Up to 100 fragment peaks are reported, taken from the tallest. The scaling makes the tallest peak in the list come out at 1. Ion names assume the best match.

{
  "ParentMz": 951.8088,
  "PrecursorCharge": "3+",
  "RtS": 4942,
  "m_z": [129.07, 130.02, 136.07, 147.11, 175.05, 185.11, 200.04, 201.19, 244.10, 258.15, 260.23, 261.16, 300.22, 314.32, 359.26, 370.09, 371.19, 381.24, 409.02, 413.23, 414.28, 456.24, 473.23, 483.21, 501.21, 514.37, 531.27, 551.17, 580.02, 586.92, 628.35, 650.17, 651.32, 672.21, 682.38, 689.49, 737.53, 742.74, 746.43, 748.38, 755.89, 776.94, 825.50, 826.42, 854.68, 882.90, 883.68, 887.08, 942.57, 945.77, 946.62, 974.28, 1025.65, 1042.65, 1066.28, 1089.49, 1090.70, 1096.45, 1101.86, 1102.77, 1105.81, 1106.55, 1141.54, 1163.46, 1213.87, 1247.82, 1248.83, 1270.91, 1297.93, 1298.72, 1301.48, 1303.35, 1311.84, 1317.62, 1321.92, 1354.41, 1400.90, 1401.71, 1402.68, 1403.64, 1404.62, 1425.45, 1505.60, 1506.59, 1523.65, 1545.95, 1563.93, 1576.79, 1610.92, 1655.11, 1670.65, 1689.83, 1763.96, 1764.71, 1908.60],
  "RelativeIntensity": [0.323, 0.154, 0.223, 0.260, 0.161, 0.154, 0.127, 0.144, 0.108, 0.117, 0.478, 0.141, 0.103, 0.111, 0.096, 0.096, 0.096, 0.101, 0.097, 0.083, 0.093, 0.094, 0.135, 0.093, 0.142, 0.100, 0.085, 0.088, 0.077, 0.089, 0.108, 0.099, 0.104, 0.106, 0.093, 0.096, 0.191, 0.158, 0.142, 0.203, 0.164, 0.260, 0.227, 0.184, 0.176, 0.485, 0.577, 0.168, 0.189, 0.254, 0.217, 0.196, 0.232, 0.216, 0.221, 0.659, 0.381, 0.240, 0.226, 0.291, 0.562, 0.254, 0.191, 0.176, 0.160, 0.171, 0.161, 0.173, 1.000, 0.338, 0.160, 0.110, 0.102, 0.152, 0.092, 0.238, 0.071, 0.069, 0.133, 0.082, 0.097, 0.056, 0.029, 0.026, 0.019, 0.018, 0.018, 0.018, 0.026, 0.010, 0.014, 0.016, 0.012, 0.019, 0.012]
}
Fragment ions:
147.11  y1 +K
260.23  y2 +L
776.94  y13++
882.90  y15++ +PD
473.23  b5
1089.49  b11
1301.48  b13 +PD
1402.68  b14 +T
1689.83  b17 +SLS
1297.93  b24++
1354.41  b25++ +L
825.50  y14-H2O++
456.24  b5-NH3
129.07  a1 or y1-H2O
651.32  y5 or b13++
748.38  b8 or y6-H2O
945.77  precursor-H2O+++
136.07  Y immonium
1403.64  b14 13C
Candidate: RGSGDTSSLIDPDTSLSELRDIYDLK [probable]
Mods: none | Molecular formula: C120H197N33O47 | Error: +0.2 ppm | Cleavages seen: 7 of 25 | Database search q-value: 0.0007 | Measured neutral mass: 2852.405 Da

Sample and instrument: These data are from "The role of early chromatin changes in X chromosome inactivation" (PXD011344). The biological source of the sample is Mus musculus. Conditions of this sample: strain: TX1072 female embryonic stem cell line or derived clone; material: embryonic stem cell nuclear extract; extract: anti-FLAG immunoprecipitation, on-bead digest. Digested with trypsin. Acquired on Orbitrap Fusion with HCD. Fragment tolerance: 0.5 m/z.